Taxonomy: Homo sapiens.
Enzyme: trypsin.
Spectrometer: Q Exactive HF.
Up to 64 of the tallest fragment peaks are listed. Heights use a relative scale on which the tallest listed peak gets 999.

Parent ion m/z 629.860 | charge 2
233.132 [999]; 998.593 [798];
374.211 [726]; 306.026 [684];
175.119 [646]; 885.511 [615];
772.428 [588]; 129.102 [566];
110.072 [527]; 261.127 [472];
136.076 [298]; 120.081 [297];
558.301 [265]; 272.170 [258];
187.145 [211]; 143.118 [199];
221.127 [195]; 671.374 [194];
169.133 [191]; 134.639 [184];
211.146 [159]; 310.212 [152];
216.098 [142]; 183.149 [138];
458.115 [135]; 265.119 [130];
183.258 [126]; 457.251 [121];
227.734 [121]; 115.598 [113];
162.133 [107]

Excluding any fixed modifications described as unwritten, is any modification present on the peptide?
Yes. Modification list: oxidation on M1.

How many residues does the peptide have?
Number of residues: 11.

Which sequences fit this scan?
M[Oxidation]ILLTLTGQPR (90%)

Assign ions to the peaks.
y1 (175.119), a2 (233.132), b2 (261.127), y2 (272.170), b3-CH4SO (310.212), b3 (374.211), y4 (457.251), y5 (558.301), y6 (671.374), y7 (772.428), y8 (885.511), y9 (998.593)

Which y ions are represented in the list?
y1, y2, y4, y5, y6, y7, y8 and y9.

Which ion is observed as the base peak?
That's a2 at m/z 233.132, in other words the first 2 residues (MI), charge 1+, minus CO.

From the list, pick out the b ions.
b2 and b3.